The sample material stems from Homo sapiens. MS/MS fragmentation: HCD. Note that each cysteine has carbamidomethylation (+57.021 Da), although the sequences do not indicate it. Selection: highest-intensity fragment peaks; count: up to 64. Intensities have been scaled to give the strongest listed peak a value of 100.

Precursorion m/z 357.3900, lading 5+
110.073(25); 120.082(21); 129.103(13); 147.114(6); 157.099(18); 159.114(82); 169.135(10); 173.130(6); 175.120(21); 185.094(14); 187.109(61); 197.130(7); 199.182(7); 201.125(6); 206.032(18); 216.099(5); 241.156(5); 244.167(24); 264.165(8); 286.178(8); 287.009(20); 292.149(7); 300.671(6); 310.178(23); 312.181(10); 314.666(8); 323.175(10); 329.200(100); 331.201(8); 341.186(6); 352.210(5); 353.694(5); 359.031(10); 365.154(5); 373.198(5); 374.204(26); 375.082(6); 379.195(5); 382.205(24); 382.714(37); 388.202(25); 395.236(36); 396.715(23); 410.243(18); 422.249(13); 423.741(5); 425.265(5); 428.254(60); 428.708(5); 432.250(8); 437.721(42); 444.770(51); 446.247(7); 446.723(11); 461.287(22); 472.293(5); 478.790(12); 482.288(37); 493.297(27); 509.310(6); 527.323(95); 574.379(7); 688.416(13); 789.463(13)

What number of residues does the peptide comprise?
A total of 16 residues.

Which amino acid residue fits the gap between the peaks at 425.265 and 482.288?
The step is 57.023; glycine (G) has residue mass 57.021 and matches it.

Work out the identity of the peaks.
y1 175.120 | y2 312.181 | y3 425.265 | y4 482.288 | y5^2+ 310.178 | y6^2+ 353.694 | y7^2+ 382.205 | y8^2+ 446.723 | b7^2+ 396.715 | b8^2+ 446.247 | y7-18^2+ 373.198 | y8-18^2+ 437.721 | b6-17^2+ 314.666 | b7-17^2+ 388.202 | immonium H 110.073 | immonium F 120.082

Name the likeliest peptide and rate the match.
HKPPNAFVEGSHGIHR (near certain)